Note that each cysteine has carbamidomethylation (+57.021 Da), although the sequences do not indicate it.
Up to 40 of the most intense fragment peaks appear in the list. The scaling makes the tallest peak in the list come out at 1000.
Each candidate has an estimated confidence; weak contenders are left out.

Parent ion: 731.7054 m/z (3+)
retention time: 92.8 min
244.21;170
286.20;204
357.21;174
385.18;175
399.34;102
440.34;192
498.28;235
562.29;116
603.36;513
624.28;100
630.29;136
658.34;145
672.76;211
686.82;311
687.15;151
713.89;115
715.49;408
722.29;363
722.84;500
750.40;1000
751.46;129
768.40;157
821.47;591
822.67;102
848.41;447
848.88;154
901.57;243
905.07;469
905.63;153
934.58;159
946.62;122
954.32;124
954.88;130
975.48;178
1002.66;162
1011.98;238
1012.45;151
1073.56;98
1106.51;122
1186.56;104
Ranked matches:
* VADVLCCKPSELAFYPVPK | 99%
PTMs: only the fixed ones
Elemental formula: C100H157N23O28S2
Calculated mass: 2192.1010 Da
Precursor mass error: -3.0 ppm
Share of listed intensity explained: 68%
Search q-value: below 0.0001
Organism: Prymnesium parvum
Neutral mass: 2192.094 Da
Fragment matches: y6 750.40, y7 821.47, y5 603.36, b13^2+ 722.84, y15^2+ 905.07, y14^2+ 848.41, b12^2+ 686.82, y17^2+ 1011.98, b5 498.28, b3 286.20, y4 440.34, b17^2+ 975.48, b4 385.18, a4 357.21, y2 244.21, y8 934.58, y13^2+ 768.40, b6 658.34, b11^2+ or a6 630.29, y16^2+ 954.88, y6 isotope 751.46, y11^2+ 624.28

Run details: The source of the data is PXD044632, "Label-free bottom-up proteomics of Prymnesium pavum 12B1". Sampled organism(s): Prymnesium parvum. The sample: strain: 12B1; material: lyophilized cell pellet; extract: tryptic peptides (urea/SDS lysate). Enzyme: trypsin. Acquired on Orbitrap Fusion with CID. The fragment scans are low resolution (about ±0.5 m/z).